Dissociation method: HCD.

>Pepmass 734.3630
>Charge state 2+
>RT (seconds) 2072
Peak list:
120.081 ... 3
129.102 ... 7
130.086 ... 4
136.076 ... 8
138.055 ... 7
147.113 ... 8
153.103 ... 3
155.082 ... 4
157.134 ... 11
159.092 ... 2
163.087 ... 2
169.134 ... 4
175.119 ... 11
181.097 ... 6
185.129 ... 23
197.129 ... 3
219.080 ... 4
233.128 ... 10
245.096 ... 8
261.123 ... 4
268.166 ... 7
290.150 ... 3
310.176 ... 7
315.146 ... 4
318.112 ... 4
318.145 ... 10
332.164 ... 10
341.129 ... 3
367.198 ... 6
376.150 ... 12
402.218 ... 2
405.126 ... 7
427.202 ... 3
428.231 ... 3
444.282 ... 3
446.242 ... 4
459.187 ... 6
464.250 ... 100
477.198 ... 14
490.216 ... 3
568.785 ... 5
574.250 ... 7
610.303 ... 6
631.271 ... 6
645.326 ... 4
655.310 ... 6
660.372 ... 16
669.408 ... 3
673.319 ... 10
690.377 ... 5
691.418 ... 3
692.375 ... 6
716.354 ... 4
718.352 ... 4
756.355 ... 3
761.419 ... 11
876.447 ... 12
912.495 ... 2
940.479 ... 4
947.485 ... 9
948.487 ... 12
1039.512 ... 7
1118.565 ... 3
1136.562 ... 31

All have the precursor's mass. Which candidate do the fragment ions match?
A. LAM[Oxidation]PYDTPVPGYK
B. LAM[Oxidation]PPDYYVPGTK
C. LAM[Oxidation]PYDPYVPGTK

A
b and y ions matched to peaks: 12 for A, 6 for B and 8 for C.

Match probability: 0.99
Assignments: 129.102 = y1-H2O, 130.086 = y1-NH3, 136.076 = immonium Y, 147.113 = y1, 155.082 = internal-PG, 157.134 = a2, 169.134 = internal-PV-CO, 185.129 = b2, 197.129 = internal-PV, 219.080 = internal-AM[Oxidation], 233.128 = internal-PY-CO, 245.096 = internal-M[Oxidation]P, 261.123 = internal-PY, 268.166 = b3-CH4SO, 310.176 = y2, 318.145 = internal-PGY, 332.164 = b3, 367.198 = y3, 376.150 = internal-PYD, 446.242 = y4-H2O, 464.250 = y4, 477.198 = internal-PYDT, 568.785 = y10²⁺, 574.250 = internal-PYDTP, 660.372 = y6, 673.319 = internal-PYDTPV, 761.419 = y7, 876.447 = y8, 940.479 = b9-CH4SO, 1039.512 = y9, 1136.562 = y10